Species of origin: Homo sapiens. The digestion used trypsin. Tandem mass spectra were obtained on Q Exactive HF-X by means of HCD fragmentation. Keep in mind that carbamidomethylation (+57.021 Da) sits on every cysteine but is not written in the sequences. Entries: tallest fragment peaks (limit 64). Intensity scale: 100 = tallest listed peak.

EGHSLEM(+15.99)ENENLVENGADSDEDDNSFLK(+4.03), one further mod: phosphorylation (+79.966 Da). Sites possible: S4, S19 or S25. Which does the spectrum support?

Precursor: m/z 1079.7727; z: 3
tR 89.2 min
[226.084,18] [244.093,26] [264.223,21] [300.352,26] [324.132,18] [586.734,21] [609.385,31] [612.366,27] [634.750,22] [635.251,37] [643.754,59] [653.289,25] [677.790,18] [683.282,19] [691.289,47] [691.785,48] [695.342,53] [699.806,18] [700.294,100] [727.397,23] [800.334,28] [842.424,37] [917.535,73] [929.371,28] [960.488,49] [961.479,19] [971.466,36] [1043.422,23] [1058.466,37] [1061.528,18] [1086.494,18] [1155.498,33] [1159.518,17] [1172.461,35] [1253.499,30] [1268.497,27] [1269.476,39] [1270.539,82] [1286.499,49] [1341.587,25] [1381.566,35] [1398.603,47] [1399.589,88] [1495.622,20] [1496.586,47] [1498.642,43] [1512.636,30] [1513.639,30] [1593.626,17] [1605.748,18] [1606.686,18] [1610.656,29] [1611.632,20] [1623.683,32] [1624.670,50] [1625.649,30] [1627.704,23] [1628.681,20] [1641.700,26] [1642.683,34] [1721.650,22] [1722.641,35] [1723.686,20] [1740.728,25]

The modification sits at S19, so the peptide is EGHSLEM(+15.99)ENENLVENGADS(+79.97)DEDDNSFLK(+4.03). On the basis of y5 at 612.366, y7 at 842.424 and y8 at 971.466, the site that fits is S19, not S25. The ion evidence from b11^2 at 643.754, b11 at 1286.499 and y13 at 1496.586 matches a modified S19 and not a modification on S4.

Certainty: 0.99
Ions assigned:
- int. EN-18, 226.084
- int. EN, 244.093
- y2, 264.223
- b3, 324.132
- b10^2, 586.734
- y5, 612.366
- b11-18^2, 634.750
- b11-17^2, 635.251
- b11^2, 643.754
- b6, 653.289
- b12-18^2, 691.289
- b12-17^2, 691.785
- y13-98^2, 699.806
- b12^2, 700.294
- y6, 727.397
- b7, 800.334
- y7, 842.424
- b8, 929.371
- y8, 971.466
- b9, 1043.422
- y9, 1086.494
- y10-98, 1155.498
- b10, 1172.461
- y10, 1253.499
- b11-18, 1268.497
- b11-17, 1269.476
- y11-98, 1270.539
- b11, 1286.499
- y12-98, 1341.587
- b12-18, 1381.566
- y13-98, 1398.603
- b12, 1399.589
- y13, 1496.586
- b13, 1498.642
- y14-98, 1512.636
- y14-98 iso1, 1513.639
- b14-17, 1610.656
- b14, 1627.704
- y15-98, 1641.700
- y15-18, 1721.650
- y15-17, 1722.641